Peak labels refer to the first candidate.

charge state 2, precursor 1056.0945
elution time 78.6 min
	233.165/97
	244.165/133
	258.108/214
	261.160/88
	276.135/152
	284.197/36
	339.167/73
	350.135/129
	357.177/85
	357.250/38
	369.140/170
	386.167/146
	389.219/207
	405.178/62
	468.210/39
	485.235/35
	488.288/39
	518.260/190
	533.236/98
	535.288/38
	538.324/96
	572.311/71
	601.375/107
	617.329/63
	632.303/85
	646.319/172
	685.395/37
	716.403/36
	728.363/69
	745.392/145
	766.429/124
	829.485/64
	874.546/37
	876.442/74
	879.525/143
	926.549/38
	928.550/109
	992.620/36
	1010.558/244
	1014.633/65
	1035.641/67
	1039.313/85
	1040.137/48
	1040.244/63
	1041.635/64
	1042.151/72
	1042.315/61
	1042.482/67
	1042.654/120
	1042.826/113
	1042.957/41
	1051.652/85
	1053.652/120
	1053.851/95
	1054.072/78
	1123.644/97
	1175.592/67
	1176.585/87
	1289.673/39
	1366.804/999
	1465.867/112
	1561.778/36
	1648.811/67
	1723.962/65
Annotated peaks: 233.17 -> a2 | 244.17 -> y2 | 258.11 -> internal-QE | 261.16 -> b2 | 276.14 -> internal-FQ | 339.17 -> internal-EQV-H2O | 357.18 -> internal-EQV | 357.25 -> y3 | 386.17 -> internal-QEQ | 389.22 -> b3 | 405.18 -> internal-FQE | 485.24 -> internal-QEQV | 488.29 -> y4 | 518.26 -> b4 | 533.24 -> internal-FQEQ | 538.32 -> internal-PDLIV | 601.38 -> y5 | 646.32 -> b5 | 716.40 -> y6 | 728.36 -> b6-NH3 | 745.39 -> b6 | 829.49 -> y7 | 928.55 -> y8 | 1041.64 -> y9 | 1366.80 -> y12 | 1465.87 -> y13
Best match: IFQEQVPDLIVLDLMLPK
How sure: 99%
Molecular formula: C99H163N21O27S | Theoretical neutral mass: 2110.1748 Da | Cleavages seen: 13 of 17 | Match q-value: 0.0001 | Source protein: OmpR subfamily (sll0649, P72948) | Organism: Synechocystis sp. | Order not fixed by the main ion series: I1-F2, P7-L9, P17-K18

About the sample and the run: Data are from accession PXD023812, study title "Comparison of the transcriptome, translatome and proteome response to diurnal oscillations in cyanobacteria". The sample was obtained from Synechocystis sp. PCC 6803 substr. GT-I. Experimental condition: strain: PCC 6803 substrain GT-I; material: cells; medium: BG-11; setting: turbidostat photobioreactor, artificial day-night light regime, 7% CO2. Protease: trypsin. Run on Q Exactive HF, fragmented with HCD.